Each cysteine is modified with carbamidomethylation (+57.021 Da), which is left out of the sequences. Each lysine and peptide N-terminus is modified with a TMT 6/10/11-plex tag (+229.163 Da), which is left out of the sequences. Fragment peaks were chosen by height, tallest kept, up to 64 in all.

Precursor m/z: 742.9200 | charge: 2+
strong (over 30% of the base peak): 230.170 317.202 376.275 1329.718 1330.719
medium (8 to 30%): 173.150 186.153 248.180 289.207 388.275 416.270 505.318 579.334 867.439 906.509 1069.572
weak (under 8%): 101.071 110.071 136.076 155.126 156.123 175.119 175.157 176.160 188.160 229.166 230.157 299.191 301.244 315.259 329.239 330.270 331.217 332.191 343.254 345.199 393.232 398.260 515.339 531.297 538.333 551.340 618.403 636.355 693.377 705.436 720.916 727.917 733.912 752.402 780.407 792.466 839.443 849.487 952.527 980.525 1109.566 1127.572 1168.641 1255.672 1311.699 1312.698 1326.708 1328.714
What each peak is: whole tag (230.170); b1 (317.202); y1 (376.275); b2 (416.270); y7 (906.509); b3 (579.334); y8 (1069.572); y2 (505.318); a2 (388.275); a1 (289.207); b7 (867.439); p-18^2 (733.912); b9 (1109.566); y4 (705.436); b6 (780.407); b4 (636.355); y9 (1168.641); a3 (551.340); b5 (693.377); b8 (980.525); imm Y (136.076); y3 (618.403); b2-18 (398.260); a7 (839.443); a8 (952.527); y6 (849.487); y5 (792.466)
Top hit: SVYGGSSIEK, 0.99
Modifications: only the fixed ones
Elemental formula: C60[13C]8H111N13[15N]2O21
Theoretical neutral mass: 1483.8288 Da
Mass error: -2.3 ppm
Bond coverage: 9 of 9
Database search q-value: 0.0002
Observed mass: 1483.825 Da
Residues whose order the peaks leave open: none

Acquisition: Digestion of the proteins employed trypsin. Spectra were recorded on Q Exactive using HCD fragmentation.